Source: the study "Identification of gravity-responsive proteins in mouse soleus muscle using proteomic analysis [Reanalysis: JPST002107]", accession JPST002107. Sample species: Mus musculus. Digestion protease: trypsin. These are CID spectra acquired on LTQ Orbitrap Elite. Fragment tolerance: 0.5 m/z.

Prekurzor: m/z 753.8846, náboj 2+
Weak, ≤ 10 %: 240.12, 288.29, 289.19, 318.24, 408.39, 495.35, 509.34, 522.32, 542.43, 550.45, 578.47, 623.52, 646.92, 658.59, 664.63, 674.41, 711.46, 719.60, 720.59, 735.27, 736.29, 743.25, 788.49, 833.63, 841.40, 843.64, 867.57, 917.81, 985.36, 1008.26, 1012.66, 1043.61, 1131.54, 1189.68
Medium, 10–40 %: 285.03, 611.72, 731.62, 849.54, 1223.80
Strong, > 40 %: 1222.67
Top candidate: (cam)-VQPIYGGTNEIMK
Match confidence: unlikely
Alternative assignments: none in contention
Precursor neutral mass: 1505.755 Da
Peak annotations: 735.27: y6 | 849.54: y8 | 1012.66: y9 | 1222.67: y11 | 611.72: y11(2+) | 285.03: b2 | 495.35: b4 | 658.59: b5 | 1223.80: y11 13C